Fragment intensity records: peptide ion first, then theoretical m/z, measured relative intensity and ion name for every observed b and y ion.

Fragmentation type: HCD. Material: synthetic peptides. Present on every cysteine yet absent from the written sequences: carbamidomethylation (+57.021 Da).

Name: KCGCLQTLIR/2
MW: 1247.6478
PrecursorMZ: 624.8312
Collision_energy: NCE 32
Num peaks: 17
175.119 21 y(1)
288.203 7 y(2)
289.133 14 b(2)
401.287 4 y(3)
452.258 1 y(7)^2
502.335 13 y(4)
506.185 1 b(4)
560.784 5 y(9)^2
619.269 2 b(5)
630.393 14 y(5)
743.477 15 y(6)
747.328 2 b(6)
848.375 3 b(7)
903.508 11 y(7)
960.530 77 y(8)
1074.543 3 b(9)
1120.560 100 y(9)

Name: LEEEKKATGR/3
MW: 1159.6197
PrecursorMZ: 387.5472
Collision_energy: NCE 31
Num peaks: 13
175.119 30 y(1)
232.140 12 y(2)
243.134 18 b(2)
266.664 2 y(5)^2
330.711 30 y(6)^2
333.188 30 y(3)
395.233 14 y(7)^2
404.225 100 y(4)
459.754 26 y(8)^2
524.275 54 y(9)^2
532.320 99 y(5)
660.415 22 y(6)
789.458 15 y(7)

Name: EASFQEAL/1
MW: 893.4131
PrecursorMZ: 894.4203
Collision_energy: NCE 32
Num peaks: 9
132.102 5 y(1)
201.087 30 b(2)
203.139 15 y(2)
288.119 100 b(3)
435.187 24 b(4)
460.240 14 y(4)
563.246 18 b(5)
692.289 14 b(6)
763.326 6 b(7)

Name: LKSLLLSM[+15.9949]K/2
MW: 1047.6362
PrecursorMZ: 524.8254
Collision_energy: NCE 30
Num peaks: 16
147.113 5 y(1)
242.186 32 b(2)
294.148 7 y(2)
329.218 8 b(3)
381.180 20 y(3)
442.302 4 b(4)
451.773 1 b(8)^2
468.283 33 y(8)^2
494.264 17 y(4)
555.386 5 b(5)
607.348 16 y(5)
668.471 3 b(6)
720.432 14 y(6)
807.464 100 y(7)
902.538 1 b(8)
935.559 5 y(8)

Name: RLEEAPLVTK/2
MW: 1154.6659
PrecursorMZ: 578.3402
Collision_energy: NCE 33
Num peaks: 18
147.113 33 y(1)
248.160 72 y(2)
270.192 1 b(2)
300.161 5 b(5)^2
347.229 13 y(3)
348.687 21 b(6)^2
399.235 4 b(3)
405.229 2 b(7)^2
500.290 3 y(9)^2
505.287 5 b(9)^2
528.278 15 b(4)
557.366 5 y(5)
599.315 75 b(5)
628.403 2 y(6)
696.367 4 b(6)
809.452 100 b(7)
908.520 50 b(8)
1009.568 11 b(9)

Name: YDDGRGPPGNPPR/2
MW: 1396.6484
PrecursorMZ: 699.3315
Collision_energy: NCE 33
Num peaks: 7
369.224 17 y(3)
502.773 100 y(10)^2
560.286 94 y(11)^2
607.247 11 b(5)
734.394 11 y(7)
791.416 22 y(8)
1029.438 17 b(10)

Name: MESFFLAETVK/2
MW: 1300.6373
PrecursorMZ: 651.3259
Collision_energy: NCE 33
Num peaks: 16
147.113 21 y(1)
246.181 9 y(2)
261.090 95 b(2)
347.229 29 y(3)
348.122 34 b(3)
404.234 2 y(7)^2
476.271 24 y(4)
495.191 3 b(4)
521.284 2 y(9)^2
547.309 51 y(5)
642.259 1 b(5)
660.393 57 y(6)
807.461 75 y(7)
954.529 27 y(8)
1041.562 100 y(9)
1170.604 22 y(10)

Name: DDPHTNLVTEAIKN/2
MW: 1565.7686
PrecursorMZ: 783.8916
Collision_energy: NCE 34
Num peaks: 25
133.061 10 y(1)
231.061 4 b(2)
261.156 100 y(2)
328.114 5 b(3)
374.240 13 y(3)
397.177 4 b(7)^2
445.277 10 y(4)
465.173 20 b(4)
497.235 4 b(9)^2
561.757 2 b(10)^2
566.221 11 b(5)
574.320 5 y(5)
620.338 10 y(11)^2
668.865 20 y(12)^2
675.367 8 y(6)
680.263 10 b(6)
774.436 5 y(7)
793.348 22 b(7)
892.416 26 b(8)
993.464 5 b(9)
1001.563 5 y(9)
1102.610 11 y(10)
1122.506 8 b(10)
1193.543 15 b(11)
1306.627 4 b(12)

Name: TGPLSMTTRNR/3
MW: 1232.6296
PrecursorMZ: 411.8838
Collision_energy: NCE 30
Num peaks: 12
159.076 12 b(2)
175.119 8 y(1)
256.129 2 b(3)
289.162 2 y(2)
324.183 2 y(5)^2
389.703 7 y(6)^2
433.219 93 y(7)^2
489.761 100 y(8)^2
538.287 67 y(9)^2
566.798 49 y(10)^2
647.358 2 y(5)
865.431 2 y(7)

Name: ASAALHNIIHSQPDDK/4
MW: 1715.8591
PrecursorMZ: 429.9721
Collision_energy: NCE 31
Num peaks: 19
147.113 58 y(1)
159.076 57 b(2)
230.114 35 b(3)
262.140 100 y(2)
413.688 20 y(7)^2
435.218 22 y(11)^3
472.913 9 y(12)^3
474.219 71 y(4)
496.592 20 y(13)^3
520.271 17 y(14)^3
583.794 17 y(10)^2
652.323 41 y(11)^2
689.310 40 y(6)
708.865 11 y(12)^2
744.384 10 y(13)^2
826.369 36 y(7)
939.453 15 y(8)
1052.537 5 y(9)
1166.580 5 y(10)

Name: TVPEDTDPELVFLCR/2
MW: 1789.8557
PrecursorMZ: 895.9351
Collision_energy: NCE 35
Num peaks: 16
175.119 5 y(1)
201.123 2 b(2)
335.150 4 y(2)
448.234 5 y(3)
517.279 2 y(8)^2
595.302 14 y(4)
694.370 8 y(5)
795.877 4 y(13)^2
807.455 10 y(6)
936.497 4 y(7)
1033.550 100 y(8)
1148.577 9 y(9)
1249.625 7 y(10)
1364.651 12 y(11)
1493.694 5 y(12)
1590.747 6 y(13)

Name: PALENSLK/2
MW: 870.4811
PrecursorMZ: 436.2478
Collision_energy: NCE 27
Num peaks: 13
147.113 13 y(1)
169.097 44 b(2)
260.197 4 y(2)
282.181 7 b(3)
347.229 3 y(3)
411.224 5 b(4)
461.272 11 y(4)
525.267 3 b(5)
590.314 23 y(5)
612.299 7 b(6)
703.398 93 y(6)
725.383 1 b(7)
774.436 100 y(7)

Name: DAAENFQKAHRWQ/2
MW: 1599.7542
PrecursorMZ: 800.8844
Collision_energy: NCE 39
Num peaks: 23
147.076 12 y(1)
187.071 100 b(2)
258.108 51 b(3)
333.156 6 y(2)
387.151 17 b(4)
413.228 4 y(6)^2
477.257 2 y(7)^2
489.257 35 y(3)
501.194 5 b(5)
550.791 5 y(8)^2
607.812 2 y(9)^2
626.316 58 y(4)
634.810 2 b(11)^2
648.262 9 b(6)
697.353 72 y(5)
707.852 3 y(11)^2
743.371 2 y(12)^2
825.448 58 y(6)
953.506 29 y(7)
975.453 2 b(9)
1100.575 21 y(8)
1214.618 16 y(9)
1343.660 4 y(10)

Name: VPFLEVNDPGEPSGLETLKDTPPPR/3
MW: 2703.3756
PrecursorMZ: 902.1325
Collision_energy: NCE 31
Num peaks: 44
175.119 3 y(1)
197.128 21 b(2)
272.172 3 y(2)
344.197 19 b(3)
369.224 7 y(3)
405.727 3 y(7)^2
457.281 11 b(4)
466.277 38 y(4)
512.793 3 y(9)^2
567.325 38 y(5)
577.314 2 y(10)^2
586.324 31 b(5)
633.856 1 y(11)^2
662.367 5 y(12)^2
682.352 23 y(6)
685.392 10 b(6)
705.883 3 y(13)^2
754.409 63 y(14)^2
799.435 4 b(7)
810.447 23 y(7)
818.931 4 y(15)^2
847.441 5 y(16)^2
895.968 100 y(17)^2
914.462 21 b(8)
923.531 11 y(8)
953.481 8 y(18)^2
1010.503 10 y(19)^2
1011.515 5 b(9)
1024.579 15 y(9)
1060.037 9 y(20)^2
1068.536 3 b(10)
1069.536 2 b(20)^2
1124.558 7 y(21)^2
1153.621 13 y(10)
1181.100 4 y(22)^2
1197.579 9 b(11)
1254.635 4 y(23)^2
1266.705 3 y(11)
1323.727 6 y(12)
1410.759 4 y(13)
1507.812 30 y(14)
1636.854 1 y(15)
1693.875 2 y(16)
1790.928 4 y(17)